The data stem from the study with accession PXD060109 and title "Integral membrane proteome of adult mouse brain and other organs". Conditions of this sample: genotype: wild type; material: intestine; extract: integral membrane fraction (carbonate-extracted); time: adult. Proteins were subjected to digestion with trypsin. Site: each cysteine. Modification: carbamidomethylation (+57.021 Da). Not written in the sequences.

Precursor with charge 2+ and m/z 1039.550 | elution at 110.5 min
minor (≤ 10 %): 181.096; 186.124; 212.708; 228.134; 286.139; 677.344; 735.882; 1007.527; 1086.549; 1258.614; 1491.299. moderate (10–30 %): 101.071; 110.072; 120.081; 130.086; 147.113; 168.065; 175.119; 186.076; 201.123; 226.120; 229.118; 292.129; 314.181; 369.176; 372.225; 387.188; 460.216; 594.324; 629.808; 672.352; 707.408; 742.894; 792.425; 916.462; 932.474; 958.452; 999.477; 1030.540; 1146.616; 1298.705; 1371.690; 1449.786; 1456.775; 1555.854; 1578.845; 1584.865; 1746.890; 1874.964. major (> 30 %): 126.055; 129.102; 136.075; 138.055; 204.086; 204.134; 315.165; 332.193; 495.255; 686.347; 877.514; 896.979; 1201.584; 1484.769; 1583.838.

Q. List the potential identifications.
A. IGDTIEFRGPN(deam)GLLVYQGK
Probability: 98%

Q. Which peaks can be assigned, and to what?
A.
- b11, 1201.584
- y4, 495.255
- y8, 877.514
- y2, 204.134
- b15, 1583.838
- y3-17, 315.165
- y3, 332.193
- b13^2, 686.347
- b14, 1484.769
- y1-18, 129.102
- imm. Y, 136.075
- y16^2, 896.979
- y5, 594.324
- a15, 1555.854
- y3-18, 314.181
- b16, 1746.890
- precursor-18^2, 1030.540
- b8, 932.474
- y1, 147.113
- b13, 1371.690
- b14^2, 742.894
- YQ internal, 292.129
- b4, 387.188
- imm. Q, 101.071
- a14, 1456.775
- b15^2, 792.425
- y13, 1449.786
- y6, 707.408
- b12^2, 629.808
- y11, 1146.616
- b17, 1874.964
- y1-17, 130.086
- b4-18, 369.176
- imm. F, 120.081
- b13-18^2, 677.344
- b10, 1086.549
- y2-18, 186.124
- b12, 1258.614
- b3, 286.139

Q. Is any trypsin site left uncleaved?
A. Missed sites: 1, after R8.

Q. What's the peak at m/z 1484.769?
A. Assignment for m/z 1484.769: b14, i.e. the first 14 residues (IGDTIEFRGPNGLL), charge 1+.

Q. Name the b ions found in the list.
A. b3, b4, b8, b10, b11, b12, b13, b14, b15, b16 and b17.